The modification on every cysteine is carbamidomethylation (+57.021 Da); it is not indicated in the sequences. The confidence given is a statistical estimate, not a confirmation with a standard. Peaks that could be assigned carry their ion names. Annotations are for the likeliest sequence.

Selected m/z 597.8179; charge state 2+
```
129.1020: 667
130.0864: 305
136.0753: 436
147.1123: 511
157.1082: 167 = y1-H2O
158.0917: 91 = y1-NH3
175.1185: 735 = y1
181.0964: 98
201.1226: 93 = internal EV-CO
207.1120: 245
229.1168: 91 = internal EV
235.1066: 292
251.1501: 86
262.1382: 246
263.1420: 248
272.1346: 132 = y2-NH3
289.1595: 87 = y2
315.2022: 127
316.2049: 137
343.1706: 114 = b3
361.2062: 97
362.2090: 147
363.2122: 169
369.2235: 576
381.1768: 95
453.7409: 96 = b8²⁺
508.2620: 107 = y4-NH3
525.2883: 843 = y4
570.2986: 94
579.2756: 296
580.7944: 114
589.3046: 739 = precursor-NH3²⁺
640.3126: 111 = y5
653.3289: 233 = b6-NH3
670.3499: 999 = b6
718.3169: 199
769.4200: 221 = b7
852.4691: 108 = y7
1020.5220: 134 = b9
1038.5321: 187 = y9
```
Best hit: RGEVIDVHNR
ID confidence: 99%
Close rivals: none
Theoretical neutral mass: 1193.6265 Da
Precursor error: -4.4 ppm
Bond coverage: 7 of 9
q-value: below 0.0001
From protein: Golgi-associated RAB2B interactor protein 3 (Garin3, Q5STT6)
Neutral mass: 1193.621 Da
Order not fixed by the main ion series: G2-E3, V4-I5

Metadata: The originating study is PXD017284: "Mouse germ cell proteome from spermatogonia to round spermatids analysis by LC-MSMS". Sample origin: Mus musculus. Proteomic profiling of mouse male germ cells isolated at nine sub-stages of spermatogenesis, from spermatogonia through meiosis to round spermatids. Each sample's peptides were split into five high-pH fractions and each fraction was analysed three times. Recorded for this sample: material: male germ cells; time: round spermatids; fraction: fraction 1. The digestion used trypsin. Fragmentation by HCD; spectra measured on Q Exactive HF.